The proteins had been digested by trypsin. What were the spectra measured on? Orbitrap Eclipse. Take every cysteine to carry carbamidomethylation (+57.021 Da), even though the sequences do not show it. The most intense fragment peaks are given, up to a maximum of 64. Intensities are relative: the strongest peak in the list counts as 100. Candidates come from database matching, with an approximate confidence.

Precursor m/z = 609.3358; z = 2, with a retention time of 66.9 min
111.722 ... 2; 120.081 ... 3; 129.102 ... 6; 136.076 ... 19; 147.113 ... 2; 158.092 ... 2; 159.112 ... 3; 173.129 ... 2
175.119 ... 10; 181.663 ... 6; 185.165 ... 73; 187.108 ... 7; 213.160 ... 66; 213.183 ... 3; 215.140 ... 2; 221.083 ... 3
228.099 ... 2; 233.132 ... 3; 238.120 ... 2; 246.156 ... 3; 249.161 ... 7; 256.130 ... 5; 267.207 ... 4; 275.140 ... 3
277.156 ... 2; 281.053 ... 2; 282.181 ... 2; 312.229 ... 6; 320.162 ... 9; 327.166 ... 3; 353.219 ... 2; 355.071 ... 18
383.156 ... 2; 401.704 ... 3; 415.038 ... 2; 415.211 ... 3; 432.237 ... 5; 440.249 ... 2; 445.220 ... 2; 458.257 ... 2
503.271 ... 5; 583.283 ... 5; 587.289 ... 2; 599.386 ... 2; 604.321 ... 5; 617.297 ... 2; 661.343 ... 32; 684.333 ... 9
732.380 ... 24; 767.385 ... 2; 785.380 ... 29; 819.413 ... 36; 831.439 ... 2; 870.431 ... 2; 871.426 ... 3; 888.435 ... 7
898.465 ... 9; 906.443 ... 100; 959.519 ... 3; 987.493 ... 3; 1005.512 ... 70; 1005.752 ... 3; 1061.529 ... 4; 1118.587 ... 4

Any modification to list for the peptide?
No, none.

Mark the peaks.
175.119 y1, 246.156 y2, 432.237 y3, 503.271 y4, 604.321 y5, 661.343 y6, 732.380 y7, 819.413 y8, 906.443 y9, 1005.512 y10, 1118.587 y11, 213.160 b2, 312.229 b3, 158.092 y1-NH3, 415.211 y3-NH3, 587.289 y5-NH3, 888.435 y9-H2O, 987.493 y10-H2O, 185.165 a2, 159.112 internal VS-CO, 187.108 internal VS

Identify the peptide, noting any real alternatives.
VLVSSAGTAWAR
Confidence: 99%
Probably mixed in: GVYITTSSFSR/2 at m/z 609.31, with 320.162 b3, 583.283 y5, 684.333 y6, 785.380 y7, 898.465 y8, 1061.529 y9